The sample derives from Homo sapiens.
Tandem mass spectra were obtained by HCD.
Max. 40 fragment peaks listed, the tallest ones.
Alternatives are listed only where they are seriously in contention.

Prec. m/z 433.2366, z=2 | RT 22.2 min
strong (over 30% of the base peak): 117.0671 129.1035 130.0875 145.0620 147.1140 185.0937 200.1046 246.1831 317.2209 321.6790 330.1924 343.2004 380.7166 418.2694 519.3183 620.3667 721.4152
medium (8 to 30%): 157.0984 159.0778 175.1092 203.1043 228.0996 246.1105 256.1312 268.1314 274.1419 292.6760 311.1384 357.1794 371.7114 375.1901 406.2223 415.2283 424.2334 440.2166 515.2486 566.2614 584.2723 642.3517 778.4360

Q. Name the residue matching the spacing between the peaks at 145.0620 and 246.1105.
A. Gap: 101.0485 | Match: threonine (T) | Residue mass: 101.0477

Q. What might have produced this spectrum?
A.
* SGTTTTAVK: 99%

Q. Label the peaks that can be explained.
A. a2 = 117.0671 | y1-H2O = 129.1035 | y1-NH3 = 130.0875 | b2 = 145.0620 | y1 = 147.1140 | GT internal = 159.0778 | TT-CO internal = 175.1092 | TT-H2O internal = 185.0937 | TT internal = 203.1043 | b3-H2O = 228.0996 | b3 = 246.1105 | y2 = 246.1831 | TTA-H2O internal = 256.1312 | TTA internal = 274.1419 | y3 = 317.2209 | TTTA internal = 375.1901 | y8-H2O(2+) = 380.7166 | y4 = 418.2694 | precursor-H2O(2+) = 424.2334 | y5 = 519.3183 | y6 = 620.3667 | y7 = 721.4152 | y8 = 778.4360

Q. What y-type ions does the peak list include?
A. y1, y2, y3, y4, y5, y6, y7 and y8.

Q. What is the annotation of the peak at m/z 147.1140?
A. The m/z 147.1140 peak is y1, meaning the last residue (K), charge 1+.